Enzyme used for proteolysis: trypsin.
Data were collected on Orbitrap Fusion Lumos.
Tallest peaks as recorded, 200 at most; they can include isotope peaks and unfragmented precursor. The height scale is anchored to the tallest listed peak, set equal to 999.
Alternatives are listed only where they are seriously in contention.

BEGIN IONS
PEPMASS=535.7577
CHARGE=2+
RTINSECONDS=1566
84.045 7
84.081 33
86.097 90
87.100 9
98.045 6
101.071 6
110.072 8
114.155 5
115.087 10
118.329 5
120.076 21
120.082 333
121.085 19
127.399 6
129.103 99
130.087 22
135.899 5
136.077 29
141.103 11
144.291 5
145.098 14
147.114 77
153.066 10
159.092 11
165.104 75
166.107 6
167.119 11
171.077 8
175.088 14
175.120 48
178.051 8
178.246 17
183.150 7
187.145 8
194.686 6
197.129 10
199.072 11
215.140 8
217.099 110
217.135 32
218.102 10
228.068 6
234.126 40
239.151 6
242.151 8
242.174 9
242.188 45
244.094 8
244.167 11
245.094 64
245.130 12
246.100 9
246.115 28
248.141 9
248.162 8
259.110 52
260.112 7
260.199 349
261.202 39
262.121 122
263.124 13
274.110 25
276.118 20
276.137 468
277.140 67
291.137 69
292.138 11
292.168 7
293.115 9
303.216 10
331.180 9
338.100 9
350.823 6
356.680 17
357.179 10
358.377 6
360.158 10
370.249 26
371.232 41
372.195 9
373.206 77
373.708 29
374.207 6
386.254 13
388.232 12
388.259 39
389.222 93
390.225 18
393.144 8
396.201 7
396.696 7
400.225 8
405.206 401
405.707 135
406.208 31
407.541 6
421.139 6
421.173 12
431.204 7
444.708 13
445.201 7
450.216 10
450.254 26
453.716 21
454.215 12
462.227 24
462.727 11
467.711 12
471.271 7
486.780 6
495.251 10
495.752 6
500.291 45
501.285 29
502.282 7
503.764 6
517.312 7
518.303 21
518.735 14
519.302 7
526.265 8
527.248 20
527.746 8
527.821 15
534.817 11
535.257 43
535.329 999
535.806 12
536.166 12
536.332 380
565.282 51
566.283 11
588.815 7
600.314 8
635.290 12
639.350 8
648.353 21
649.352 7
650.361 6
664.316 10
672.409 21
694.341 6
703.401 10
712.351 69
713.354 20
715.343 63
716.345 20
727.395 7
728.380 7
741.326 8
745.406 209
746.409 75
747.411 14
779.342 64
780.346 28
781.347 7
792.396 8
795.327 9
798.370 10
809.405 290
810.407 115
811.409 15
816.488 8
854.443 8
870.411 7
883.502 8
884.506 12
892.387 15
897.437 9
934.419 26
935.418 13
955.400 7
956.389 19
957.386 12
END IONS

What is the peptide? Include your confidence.
1. FNPFDM(ox)KR (99%)

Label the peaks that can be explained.
y6²⁺ (405.206); imm F (120.082); y6 (809.405); y6-CH4SO (745.406); y6²⁺ 13C (405.707); b2 (262.121); y6 13C (810.407); y6-CH4SO²⁺ (373.206); y6-CH4SO 13C (746.409); y5 (712.351); b2-NH3 (245.094); y4 (565.282); y1 (175.120); a2 (234.126); imm K-NH3 (84.081); y6²⁺ 13C2 (406.208); y6-CH4SO²⁺ 13C (373.708); y4-CH4SO (501.285); y3 (450.254); y7²⁺ (462.227); y5-CH4SO (648.353); y7-NH3²⁺ (453.716); parent-NH3²⁺ (527.248); y5 13C (713.354); imm F 13C (121.085); y5²⁺ (356.680); y6 13C2 (811.409); y6-CH4SO 13C2 (747.411); y3-CH4SO (386.254); b2 13C (263.124); y7-NH3²⁺ 13C (454.215); int(PFDM(ox)K) (635.290); y4 13C (566.283); y7²⁺ 13C (462.727); y2 (303.216); y5²⁺ 13C (357.179); int(PFD) (360.158); a3 (331.180); parent-NH3²⁺ 13C (527.746); y5-CH4SO 13C (649.352); y6-NH3²⁺ (396.696); y6-H2O²⁺ (396.201); y6-CH4SO²⁺ 13C2 (374.207); y5-H2O (694.341); parent-CH4SO²⁺ (503.764)